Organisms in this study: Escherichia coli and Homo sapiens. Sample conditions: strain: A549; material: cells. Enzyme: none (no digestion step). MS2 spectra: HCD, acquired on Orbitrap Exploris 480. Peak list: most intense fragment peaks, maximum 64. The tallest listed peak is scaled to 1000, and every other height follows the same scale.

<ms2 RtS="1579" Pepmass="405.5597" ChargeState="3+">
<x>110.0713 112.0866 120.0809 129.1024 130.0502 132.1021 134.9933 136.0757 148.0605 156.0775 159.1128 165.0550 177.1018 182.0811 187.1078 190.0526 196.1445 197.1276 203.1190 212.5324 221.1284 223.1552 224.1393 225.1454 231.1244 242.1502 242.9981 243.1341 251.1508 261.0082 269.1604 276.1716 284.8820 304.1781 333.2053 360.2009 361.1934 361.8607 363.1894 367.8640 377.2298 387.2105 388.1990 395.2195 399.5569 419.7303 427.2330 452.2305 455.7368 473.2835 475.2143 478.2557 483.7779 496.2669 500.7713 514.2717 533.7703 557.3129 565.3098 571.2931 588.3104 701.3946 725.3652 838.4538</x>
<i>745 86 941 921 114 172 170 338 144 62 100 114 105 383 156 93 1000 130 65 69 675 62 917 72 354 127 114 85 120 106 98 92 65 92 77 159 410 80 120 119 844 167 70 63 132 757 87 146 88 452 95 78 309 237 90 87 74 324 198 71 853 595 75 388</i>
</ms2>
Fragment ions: [(110.0713, "imm H"), (112.0866, "imm R-NH3"), (120.0809, "imm F"), (132.1021, "y1"), (221.1284, "a2"), (223.1552, "int HL-CO"), (242.1502, "y2-H2O"), (243.1341, "y2-NH3"), (251.1508, "int HL"), (276.1716, "int FK"), (399.5569, "p-H2O+++"), (419.7303, "y7++"), (473.2835, "y4"), (478.2557, "b8++"), (483.7779, "y8++"), (496.2669, "b4-H2O"), (533.7703, "b9-NH3++"), (557.3129, "y9++"), (588.3104, "y5"), (701.3946, "y6"), (725.3652, "b6-NH3"), (838.4538, "y7")]
Suggested sequence: TFKHLDGRQI - confident, 99%
Precursor mass error: +0.4 ppm
Matched intensity: 46%
Bond coverage: 8 of 9
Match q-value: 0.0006
From protein: DnaJ homolog subfamily A member 2 (DNAJA2, O60884)
Protein's organism: Homo sapiens
Order not shown by the fragments: G7-R8